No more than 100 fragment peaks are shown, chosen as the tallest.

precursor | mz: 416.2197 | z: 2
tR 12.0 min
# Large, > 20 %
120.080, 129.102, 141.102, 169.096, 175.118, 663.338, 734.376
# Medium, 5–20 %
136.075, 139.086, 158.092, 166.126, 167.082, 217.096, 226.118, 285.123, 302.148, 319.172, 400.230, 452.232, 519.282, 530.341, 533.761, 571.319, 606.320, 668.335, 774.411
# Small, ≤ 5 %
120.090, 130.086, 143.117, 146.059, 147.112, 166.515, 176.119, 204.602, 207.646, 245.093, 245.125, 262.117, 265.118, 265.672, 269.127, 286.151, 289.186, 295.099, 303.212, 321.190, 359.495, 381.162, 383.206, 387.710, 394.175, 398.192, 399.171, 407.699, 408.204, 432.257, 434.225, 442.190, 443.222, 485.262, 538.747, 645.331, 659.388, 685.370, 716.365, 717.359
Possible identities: {"PAGSSIGSR": "99%"}
PTMs: none | Chemical formula: C33H58N12O13 | Error: +0.3 ppm | Matched intensity: 56% | Bond coverage: 7 of 8 | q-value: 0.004 | Protein match: P-granule-associated protein deps-1 (deps-1, Q9N303) | Location: 572-580 | Protein's organism: Caenorhabditis elegans | Observed mass: 830.425 Da
Peak annotations:
- y8, 734.376
- y7, 663.338
- a2, 141.102
- y1, 175.118
- b2, 169.096
- y5, 519.282
- b3, 226.118
- y3, 319.172
- y1-NH3, 158.092
- y6, 606.320
- y3-NH3, 302.148
- y7-H2O, 645.331
- y2-NH3, 245.125
- y8-H2O, 716.365
- y4, 432.257

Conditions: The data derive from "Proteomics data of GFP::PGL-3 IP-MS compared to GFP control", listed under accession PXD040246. Origin (species): Caenorhabditis elegans. Conditions of this sample: material: embryos; treatment: heat stress (26 °C); extract: GFP-Trap immunoprecipitation. Enzyme: trypsin. Instrument used: Orbitrap Exploris 480. Fragmentation used: HCD.